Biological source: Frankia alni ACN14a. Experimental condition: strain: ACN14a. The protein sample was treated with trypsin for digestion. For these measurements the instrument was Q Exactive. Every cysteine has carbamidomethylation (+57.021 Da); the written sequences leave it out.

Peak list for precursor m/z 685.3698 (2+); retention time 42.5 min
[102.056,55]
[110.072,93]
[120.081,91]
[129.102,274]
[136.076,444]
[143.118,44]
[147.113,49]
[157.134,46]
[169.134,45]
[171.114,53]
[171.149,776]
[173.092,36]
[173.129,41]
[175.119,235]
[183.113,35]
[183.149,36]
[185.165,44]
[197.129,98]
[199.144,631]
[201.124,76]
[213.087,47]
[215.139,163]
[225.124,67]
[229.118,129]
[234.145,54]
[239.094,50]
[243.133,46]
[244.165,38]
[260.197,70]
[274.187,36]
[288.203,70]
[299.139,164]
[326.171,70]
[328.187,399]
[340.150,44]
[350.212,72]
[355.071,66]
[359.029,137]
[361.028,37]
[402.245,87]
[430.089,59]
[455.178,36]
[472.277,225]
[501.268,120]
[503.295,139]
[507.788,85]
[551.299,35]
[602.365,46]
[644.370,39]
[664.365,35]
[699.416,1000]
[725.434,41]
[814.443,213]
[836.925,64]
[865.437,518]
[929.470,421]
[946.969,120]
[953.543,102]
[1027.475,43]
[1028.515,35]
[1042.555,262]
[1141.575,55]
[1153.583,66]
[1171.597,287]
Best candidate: VVEIDDPVTGAVR (0.99)
Chemical formula: C59H100N16O21 | Monoisotopic mass: 1368.7249 Da | Intensity explained: 61% | Cleavages seen: 10 of 12 | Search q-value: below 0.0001 | Protein match: VWFA domain-containing protein (FRAAL3897, Q0RIX5) | Order taken from the database: G10-A11
Ions assigned: y1 +R at 175.119, y2 +V at 274.187, y4 +GA at 402.245, y5 +T at 503.295, y6 +V at 602.365, y7 +P at 699.416, y7++ at 350.212, y8 +D at 814.443, y9 +D at 929.470, y10 +I at 1042.555, y11 +E at 1171.597, b2 +VV at 199.144, b3 +E at 328.187, y11-H2O at 1153.583, a2 at 171.149, AV-CO internal at 143.118, PV-CO internal at 169.134, AV internal at 171.114, VT-CO internal at 173.129, VT-H2O internal at 183.113, PV internal at 197.129, VT internal at 201.124, DP internal at 213.087, EI-CO internal at 215.139, EI-H2O internal at 225.124, VE internal at 229.118, EI internal at 243.133, immonium E at 102.056